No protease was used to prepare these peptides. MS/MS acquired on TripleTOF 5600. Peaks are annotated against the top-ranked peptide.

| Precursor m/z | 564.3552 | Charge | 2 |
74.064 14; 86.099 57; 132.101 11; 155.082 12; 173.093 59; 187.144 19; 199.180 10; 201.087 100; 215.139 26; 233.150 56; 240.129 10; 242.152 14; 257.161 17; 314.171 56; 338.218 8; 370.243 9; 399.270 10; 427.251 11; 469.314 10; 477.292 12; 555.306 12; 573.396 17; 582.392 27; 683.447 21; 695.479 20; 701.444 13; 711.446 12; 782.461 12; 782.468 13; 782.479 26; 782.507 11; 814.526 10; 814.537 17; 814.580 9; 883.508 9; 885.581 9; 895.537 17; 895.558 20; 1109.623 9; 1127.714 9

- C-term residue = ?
  Leucine or isoleucine, written L/I.

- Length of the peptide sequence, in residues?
  10 amino acid residues.

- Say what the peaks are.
  imm. L/I	86.099
y1	132.101
a2	173.093
b2	201.087
y2-H2O	215.139
y2	233.150
int QK	257.161
b3	314.171
int LQK	370.243
b4	427.251
int LQKV	469.314
b5	555.306
y5	573.396
y6-H2O	683.447
y6	701.444
b7	782.479
y7	814.537
b8	895.558

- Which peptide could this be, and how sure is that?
  AELLQKVITL (prob. 0.99)

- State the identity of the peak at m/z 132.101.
  m/z 132.101 is identified as y1, representing the last residue (L), charge 1+.